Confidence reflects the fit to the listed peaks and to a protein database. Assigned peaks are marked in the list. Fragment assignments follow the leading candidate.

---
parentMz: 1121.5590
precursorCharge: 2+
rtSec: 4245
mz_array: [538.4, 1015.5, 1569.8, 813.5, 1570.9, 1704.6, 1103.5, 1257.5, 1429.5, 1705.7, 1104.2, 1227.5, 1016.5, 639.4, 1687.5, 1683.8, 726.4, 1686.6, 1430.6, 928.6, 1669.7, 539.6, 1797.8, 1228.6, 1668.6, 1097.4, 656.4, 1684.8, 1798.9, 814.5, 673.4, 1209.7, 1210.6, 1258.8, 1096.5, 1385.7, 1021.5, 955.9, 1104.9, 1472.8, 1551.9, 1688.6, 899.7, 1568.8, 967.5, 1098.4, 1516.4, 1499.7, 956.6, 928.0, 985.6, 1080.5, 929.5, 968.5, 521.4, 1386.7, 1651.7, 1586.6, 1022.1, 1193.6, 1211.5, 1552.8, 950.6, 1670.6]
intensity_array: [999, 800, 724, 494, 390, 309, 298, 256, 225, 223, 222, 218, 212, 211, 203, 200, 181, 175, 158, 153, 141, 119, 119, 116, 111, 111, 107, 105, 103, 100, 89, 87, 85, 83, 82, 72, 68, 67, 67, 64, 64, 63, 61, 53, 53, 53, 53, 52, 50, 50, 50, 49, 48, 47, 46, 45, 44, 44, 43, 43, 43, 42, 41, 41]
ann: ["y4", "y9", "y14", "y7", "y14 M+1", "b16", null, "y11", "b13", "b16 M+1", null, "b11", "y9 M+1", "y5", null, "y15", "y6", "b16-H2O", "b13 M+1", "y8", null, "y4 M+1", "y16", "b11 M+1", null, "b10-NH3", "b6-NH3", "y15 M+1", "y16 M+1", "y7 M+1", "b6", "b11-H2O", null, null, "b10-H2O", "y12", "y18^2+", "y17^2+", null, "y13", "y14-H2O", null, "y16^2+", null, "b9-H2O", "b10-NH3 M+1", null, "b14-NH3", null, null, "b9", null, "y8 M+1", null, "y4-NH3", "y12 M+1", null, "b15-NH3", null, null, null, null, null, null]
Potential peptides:
1. ISMINNPSQEISDSSTPIFR[Label:13C(6)] [99%]
Mods: a heavy SILAC label on R20
Chemical formula: C89[13C]6H154N26O34S
Theoretical neutral mass: 2241.1043 Da
Cleavages seen: 14 of 19
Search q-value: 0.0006

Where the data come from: The material is from Mus musculus. Conditions of this sample: strain: TtT/GF; material: cultured cells; silac mix: vehicle (light) and SB431542 TGFβ receptor I inhibitor (heavy); fraction: fraction 3. Peptides were generated by digestion with trypsin. The experiment used LTQ Orbitrap as its mass spectrometer. Fragments were measured at unit resolution, so match them within 0.5 m/z.